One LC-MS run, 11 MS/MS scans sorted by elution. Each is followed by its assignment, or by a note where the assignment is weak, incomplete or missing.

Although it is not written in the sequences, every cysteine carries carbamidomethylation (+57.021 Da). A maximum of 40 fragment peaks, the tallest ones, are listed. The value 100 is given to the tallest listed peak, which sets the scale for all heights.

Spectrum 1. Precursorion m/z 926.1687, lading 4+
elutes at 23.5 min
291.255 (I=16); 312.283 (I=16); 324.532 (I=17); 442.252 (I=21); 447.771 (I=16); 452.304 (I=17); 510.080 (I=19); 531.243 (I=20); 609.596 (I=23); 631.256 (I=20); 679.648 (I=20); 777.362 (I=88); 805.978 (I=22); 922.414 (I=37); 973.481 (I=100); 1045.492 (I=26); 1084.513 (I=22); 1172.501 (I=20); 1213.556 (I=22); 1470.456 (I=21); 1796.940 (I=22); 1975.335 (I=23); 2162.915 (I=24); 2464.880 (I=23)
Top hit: KGTEDTTTQENNEDGHIEETNKQEPVPETSTDK [uncertain, 60%]
Explained peaks: 531.243 b5; 631.256 internal PETSTD; 777.362 y7; 973.481 y9; 1084.513 y10-H2O; 1172.501 b21²⁺; 1213.556 y11-NH3

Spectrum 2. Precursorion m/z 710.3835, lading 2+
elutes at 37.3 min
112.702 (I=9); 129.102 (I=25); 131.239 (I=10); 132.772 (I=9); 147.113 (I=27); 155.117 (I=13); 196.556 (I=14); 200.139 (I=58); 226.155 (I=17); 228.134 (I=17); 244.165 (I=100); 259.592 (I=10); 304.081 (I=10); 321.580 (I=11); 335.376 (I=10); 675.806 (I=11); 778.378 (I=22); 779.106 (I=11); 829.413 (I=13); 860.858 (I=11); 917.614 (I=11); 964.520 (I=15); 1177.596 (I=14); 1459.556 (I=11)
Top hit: NIVEGHQIAVDPK [probable, 90%]
Explained peaks: 129.102 y1-H2O; 147.113 y1; 200.139 a2; 226.155 y2-H2O; 228.134 b2; 244.165 y2; 778.378 b7; 964.520 y9

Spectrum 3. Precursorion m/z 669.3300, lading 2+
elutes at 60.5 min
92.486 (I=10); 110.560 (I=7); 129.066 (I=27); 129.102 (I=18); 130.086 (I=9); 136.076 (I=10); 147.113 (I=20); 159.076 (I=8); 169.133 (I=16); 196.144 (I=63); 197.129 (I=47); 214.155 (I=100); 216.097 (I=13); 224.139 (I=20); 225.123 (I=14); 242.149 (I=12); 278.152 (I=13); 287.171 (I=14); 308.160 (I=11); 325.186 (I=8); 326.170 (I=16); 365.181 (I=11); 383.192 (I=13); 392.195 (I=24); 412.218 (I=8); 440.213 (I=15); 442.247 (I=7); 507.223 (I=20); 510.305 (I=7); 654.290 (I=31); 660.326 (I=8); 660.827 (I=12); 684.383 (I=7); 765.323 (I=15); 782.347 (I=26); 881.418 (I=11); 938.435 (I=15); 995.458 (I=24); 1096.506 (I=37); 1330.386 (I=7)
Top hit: QITGGVQFDNMK [secure, 99%]
Explained peaks: 129.102 y1-H2O; 130.086 y1-NH3; 147.113 y1; 159.076 internal TG; 214.155 a2; 216.097 internal TGG; 224.139 b2-H2O; 225.123 b2-NH3; 242.149 b2; 278.152 y2; 325.186 b3-H2O; 326.170 b3-NH3; 383.192 b4-NH3; 392.195 y3; 440.213 b5-NH3; 507.223 y4; 654.290 y5; 660.326 precursor-H2O²⁺; 660.827 precursor-H2O²⁺+i; 765.323 y6-NH3; 782.347 y6; 881.418 y7; 938.435 y8; 995.458 y9; 1096.506 y10

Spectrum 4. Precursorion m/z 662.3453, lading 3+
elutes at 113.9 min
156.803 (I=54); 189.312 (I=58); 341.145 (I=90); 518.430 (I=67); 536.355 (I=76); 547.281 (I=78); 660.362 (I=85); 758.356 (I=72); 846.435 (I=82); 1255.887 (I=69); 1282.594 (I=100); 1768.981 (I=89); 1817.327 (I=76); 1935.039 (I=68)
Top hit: VLPQDVLASESGELSEVGR [uncertain, 60%]
Explained peaks: 341.145 internal PQD; 547.281 y5; 660.362 y6; 846.435 y8

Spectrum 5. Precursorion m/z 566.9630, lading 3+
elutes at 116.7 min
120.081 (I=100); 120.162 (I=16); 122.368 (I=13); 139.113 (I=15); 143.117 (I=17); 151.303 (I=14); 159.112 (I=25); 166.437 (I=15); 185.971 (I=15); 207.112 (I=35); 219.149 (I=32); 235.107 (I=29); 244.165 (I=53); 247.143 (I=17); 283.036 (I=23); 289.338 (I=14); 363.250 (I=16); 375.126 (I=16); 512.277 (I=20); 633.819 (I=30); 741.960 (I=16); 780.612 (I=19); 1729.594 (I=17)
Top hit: VSFVAGDFFKDELPK [uncertain, 60%]
Explained peaks: 120.081 F immonium; 159.112 a2; 207.112 internal SF-CO; 219.149 internal FV-CO; 235.107 internal SF; 244.165 y2; 247.143 internal FV; 512.277 y8²⁺; 633.819 y11²⁺

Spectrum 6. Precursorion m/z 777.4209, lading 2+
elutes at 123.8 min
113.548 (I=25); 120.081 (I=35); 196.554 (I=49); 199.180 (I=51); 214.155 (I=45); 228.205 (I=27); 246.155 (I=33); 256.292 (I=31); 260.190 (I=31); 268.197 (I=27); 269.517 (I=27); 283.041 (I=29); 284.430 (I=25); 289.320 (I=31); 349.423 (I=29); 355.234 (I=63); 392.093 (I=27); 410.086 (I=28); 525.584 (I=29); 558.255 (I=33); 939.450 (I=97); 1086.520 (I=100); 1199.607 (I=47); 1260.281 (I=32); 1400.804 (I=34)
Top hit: ILQLFYSLNSEAR [probable, 90%]
Explained peaks: 120.081 F immonium; 199.180 a2; 246.155 y2; 355.234 b3; 939.450 y8; 1086.520 y9; 1199.607 y10

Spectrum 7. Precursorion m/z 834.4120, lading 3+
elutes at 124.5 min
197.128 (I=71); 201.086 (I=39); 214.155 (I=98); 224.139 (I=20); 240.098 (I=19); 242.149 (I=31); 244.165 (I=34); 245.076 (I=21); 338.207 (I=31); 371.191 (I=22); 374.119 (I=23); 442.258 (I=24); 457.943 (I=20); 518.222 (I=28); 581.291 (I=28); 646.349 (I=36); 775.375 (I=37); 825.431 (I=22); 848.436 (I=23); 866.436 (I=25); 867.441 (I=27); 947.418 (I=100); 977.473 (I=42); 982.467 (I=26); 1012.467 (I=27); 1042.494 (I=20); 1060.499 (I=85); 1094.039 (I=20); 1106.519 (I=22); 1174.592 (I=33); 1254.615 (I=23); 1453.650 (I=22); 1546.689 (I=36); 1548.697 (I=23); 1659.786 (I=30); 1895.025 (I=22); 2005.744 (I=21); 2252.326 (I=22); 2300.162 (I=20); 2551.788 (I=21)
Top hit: QIIEQMVIDEELLGDGHSYSPK [probable, 90%]
Explained peaks: 214.155 a2; 224.139 b2-H2O; 242.149 b2; 244.165 y2; 245.076 internal DE; 338.207 b3-NH3; 371.191 internal IEQ; 374.119 internal DEE; 581.291 y5; 775.375 y7; 947.418 y9; 1042.494 y10-H2O; 1060.499 y10; 1546.689 y14; 1659.786 y15

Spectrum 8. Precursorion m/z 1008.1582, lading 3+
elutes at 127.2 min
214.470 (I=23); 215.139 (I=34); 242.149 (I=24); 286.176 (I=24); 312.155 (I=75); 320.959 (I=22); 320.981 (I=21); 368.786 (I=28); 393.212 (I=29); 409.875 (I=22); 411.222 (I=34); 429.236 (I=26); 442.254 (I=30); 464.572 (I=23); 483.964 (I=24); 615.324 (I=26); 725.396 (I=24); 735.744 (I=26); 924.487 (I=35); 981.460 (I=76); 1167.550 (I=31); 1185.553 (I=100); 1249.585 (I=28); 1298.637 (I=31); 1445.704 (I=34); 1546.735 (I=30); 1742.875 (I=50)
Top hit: EISVVYGTTENSPVTFIGFPHDNEELK [probable, 90%]
Explained peaks: 215.139 a2; 286.176 internal SVV; 312.155 b3-H2O; 411.222 b4-H2O; 429.236 b4; 981.460 y8; 1167.550 y10-H2O; 1185.553 y10; 1298.637 y11; 1445.704 y12; 1742.875 y15

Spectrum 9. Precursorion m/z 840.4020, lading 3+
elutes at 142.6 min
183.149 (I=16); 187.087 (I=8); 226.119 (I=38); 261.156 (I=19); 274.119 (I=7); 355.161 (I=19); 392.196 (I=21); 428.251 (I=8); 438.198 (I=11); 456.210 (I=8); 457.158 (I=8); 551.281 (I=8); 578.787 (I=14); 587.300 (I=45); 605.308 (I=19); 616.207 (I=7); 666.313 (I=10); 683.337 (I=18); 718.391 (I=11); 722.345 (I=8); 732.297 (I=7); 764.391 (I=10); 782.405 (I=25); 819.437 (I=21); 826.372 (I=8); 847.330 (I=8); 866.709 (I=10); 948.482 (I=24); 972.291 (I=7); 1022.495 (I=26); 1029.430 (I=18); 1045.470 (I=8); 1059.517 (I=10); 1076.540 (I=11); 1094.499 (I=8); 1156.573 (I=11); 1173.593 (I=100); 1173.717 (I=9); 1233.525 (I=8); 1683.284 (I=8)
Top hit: GTGGMNDVDISWIPQETLNVMNK [secure, 99%]
Explained peaks: 226.119 internal PQ; 261.156 y2; 274.119 internal SW; 355.161 internal PQE; 392.196 y3; 428.251 internal TLNV; 456.210 internal PQET; 578.787 y10-NH3²⁺; 587.300 y10²⁺; 605.308 y5; 616.207 b7-NH3; 683.337 internal PQETLN; 718.391 y6; 732.297 b8; 819.437 y7; 847.330 b9; 948.482 y8; 1029.430 b11-H2O; 1059.517 y9-NH3; 1076.540 y9; 1156.573 y10-NH3; 1173.593 y10; 1233.525 b12

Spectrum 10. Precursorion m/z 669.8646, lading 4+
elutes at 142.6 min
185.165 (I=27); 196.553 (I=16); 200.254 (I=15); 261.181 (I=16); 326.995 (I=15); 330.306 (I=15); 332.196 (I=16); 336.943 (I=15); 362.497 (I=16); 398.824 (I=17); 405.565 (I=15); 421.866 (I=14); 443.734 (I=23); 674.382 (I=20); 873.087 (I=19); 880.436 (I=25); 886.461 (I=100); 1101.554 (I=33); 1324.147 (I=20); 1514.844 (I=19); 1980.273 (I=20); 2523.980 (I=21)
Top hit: VALVDAGGVMHLVSILSQPDEELRK [uncertain, 60%]
Explained peaks: 443.734 y7²⁺; 674.382 y5; 886.461 y7; 1101.554 y9

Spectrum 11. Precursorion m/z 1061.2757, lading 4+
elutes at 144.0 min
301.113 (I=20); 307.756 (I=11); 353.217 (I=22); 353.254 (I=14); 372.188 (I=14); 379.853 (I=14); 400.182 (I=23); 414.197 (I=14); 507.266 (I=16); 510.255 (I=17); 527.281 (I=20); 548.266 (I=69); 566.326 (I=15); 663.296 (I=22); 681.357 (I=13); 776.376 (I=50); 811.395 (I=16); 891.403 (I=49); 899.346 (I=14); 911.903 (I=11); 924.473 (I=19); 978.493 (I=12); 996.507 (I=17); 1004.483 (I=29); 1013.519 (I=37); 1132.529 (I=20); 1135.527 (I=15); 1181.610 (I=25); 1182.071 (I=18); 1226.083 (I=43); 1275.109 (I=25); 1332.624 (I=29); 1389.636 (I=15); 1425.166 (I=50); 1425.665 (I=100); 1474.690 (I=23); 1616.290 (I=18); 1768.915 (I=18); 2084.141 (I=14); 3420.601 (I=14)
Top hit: AVENINSTIAPALVGQDVSVVEQERIDQMMLDLDGTENK [probable, 90%]
Explained peaks: 301.113 internal GQD; 353.217 internal IAPA; 372.188 y3-H2O; 400.182 internal VGQD; 414.197 b4; 510.255 b5-NH3; 527.281 b5; 548.266 y5; 566.326 internal PALVGQ; 663.296 y6; 776.376 y7; 811.395 b8-H2O; 891.403 y8; 924.473 b9-H2O; 996.507 b10-NH3; 1004.483 y9; 1013.519 b10; 1132.529 y19²⁺; 1135.527 y10; 1181.610 b12; 1182.071 y20²⁺; 1275.109 y22²⁺; 1332.624 y23²⁺; 1425.166 y25²⁺; 1425.665 y25²⁺+i; 1474.690 y26²⁺

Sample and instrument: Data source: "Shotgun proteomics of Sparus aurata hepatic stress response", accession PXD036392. The sample material stems from Sparus aurata. Recorded for this sample: material: liver; trial: overcrowding; time: 54 days. Digest: trypsin. MS instrument: Q Exactive.